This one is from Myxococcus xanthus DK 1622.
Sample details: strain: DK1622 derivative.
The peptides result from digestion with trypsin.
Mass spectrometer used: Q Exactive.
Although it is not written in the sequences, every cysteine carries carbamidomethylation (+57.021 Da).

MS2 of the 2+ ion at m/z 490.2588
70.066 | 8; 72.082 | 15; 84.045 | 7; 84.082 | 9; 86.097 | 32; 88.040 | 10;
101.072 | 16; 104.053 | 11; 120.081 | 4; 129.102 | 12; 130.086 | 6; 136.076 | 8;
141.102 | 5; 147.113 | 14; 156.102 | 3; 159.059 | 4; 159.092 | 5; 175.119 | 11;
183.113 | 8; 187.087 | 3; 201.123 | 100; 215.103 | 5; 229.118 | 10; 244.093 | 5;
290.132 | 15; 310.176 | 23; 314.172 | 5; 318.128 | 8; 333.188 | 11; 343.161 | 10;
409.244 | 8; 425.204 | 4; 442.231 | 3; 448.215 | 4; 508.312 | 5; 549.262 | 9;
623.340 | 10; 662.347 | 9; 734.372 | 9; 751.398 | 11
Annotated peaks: 147.113: y1 | 310.176: y2 | 409.244: y3 | 508.312: y4 | 623.340: y5 | 751.398: y6 | 229.118: b2 | 129.102: y1-18 | 130.086: y1-17 | 734.372: y6-17 | 88.040: a1 | 201.123: a2 | 215.103: internal-DV | 244.093: internal-QD | 314.172: internal-DVV | 343.161: internal-QDV | 442.231: internal-QDVV | 72.082: Imm-V | 84.045: Imm-Q-17 | 84.082: Imm-K-17 | 86.097: Imm-L/I | 101.072: Imm-Q | 136.076: Imm-Y
Peptide call: DLQDVVYK
ID confidence: 99%
Modified residues: none | Elemental formula: C44H70N10O15 | Cleavages seen: 6 of 7 | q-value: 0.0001 | Protein match: Protein translocase subunit SecA (secA, Q1D1H8) | Location: 404-411 | Protein's organism: Myxococcus xanthus | Observed mass: 978.503 Da